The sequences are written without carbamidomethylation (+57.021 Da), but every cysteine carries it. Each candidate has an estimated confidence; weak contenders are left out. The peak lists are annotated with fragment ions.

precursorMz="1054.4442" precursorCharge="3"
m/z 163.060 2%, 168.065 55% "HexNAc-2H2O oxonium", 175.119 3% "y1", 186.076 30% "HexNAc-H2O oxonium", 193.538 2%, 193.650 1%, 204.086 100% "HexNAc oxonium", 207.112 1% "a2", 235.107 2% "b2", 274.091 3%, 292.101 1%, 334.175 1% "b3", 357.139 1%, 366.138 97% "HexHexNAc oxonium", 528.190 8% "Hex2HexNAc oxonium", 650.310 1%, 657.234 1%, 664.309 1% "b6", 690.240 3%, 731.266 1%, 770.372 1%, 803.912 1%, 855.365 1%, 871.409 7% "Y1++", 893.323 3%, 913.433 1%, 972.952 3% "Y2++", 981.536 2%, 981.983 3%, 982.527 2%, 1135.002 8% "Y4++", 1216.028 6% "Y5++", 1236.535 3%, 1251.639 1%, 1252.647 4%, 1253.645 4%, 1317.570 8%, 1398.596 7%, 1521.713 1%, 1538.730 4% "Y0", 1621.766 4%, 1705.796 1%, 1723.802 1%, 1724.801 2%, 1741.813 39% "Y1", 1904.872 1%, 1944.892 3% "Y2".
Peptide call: AYVCGIQNSVSANR with an N-glycan of about 1623 Da, composition not settled (confidence 90%)
Neutral mass: 3160.311 Da

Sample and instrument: Proteins were subjected to digestion with trypsin. Peptide fragmentation: HCD.